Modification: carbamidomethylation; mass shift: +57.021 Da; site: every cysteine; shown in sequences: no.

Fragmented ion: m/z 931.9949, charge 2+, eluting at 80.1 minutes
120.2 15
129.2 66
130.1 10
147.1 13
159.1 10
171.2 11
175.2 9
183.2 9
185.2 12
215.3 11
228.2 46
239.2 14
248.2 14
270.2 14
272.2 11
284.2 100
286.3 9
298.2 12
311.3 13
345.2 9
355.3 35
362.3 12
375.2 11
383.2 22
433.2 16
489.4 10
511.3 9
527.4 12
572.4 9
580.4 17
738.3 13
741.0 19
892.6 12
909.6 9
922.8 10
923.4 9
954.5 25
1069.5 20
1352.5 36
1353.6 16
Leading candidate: LGIVKPWN[Deamidated]STWFANTK
Assignment confidence: almost certain, 99%
PTMs: deamidation on N8; Chemical formula: C89H131N21O23; Theoretical neutral mass: 1861.9727 Da; Precursor mass error: +1.4 ppm; Bonds covered: 11 of 15; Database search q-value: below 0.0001; Precursor neutral mass: 1861.975 Da; Order taken from the database: L1-G2, P6-W7, S9-W11
Peak labels:
120.2 15 immonium F
129.2 66 y(1)-H2O
130.1 10 unassigned
147.1 13 y(1)
159.1 10 immonium W
171.2 11 b(2)
175.2 9 unassigned
183.2 9 unassigned
185.2 12 unassigned
215.3 11 unassigned
228.2 46 unassigned
239.2 14 unassigned
248.2 14 y(2)
270.2 14 unassigned
272.2 11 unassigned
284.2 100 b(3)
286.3 9 unassigned
298.2 12 unassigned
311.3 13 unassigned
345.2 9 y(3)-NH3
355.3 35 a(4)
362.3 12 y(3)
375.2 11 unassigned
383.2 22 b(4)
433.2 16 y(4)
489.4 10 unassigned
511.3 9 b(5)
527.4 12 unassigned
572.4 9 unassigned
580.4 17 y(5)
738.3 13 unassigned
741.0 19 y(12)^2+
892.6 12 unassigned
909.6 9 b(8)
922.8 10 unassigned
923.4 9 unassigned
954.5 25 y(8)
1069.5 20 y(9)
1352.5 36 y(11)
1353.6 16 y(11) isotope

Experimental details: The specimen is from Salmonella phage SPN3US. Sample conditions: material: cells; medium: M9CA medium with glucose. Enzymatic digestion was performed using trypsin. Data were collected on Orbitrap Fusion Lumos. Fragment masses are of low resolution, good to about 0.5 m/z.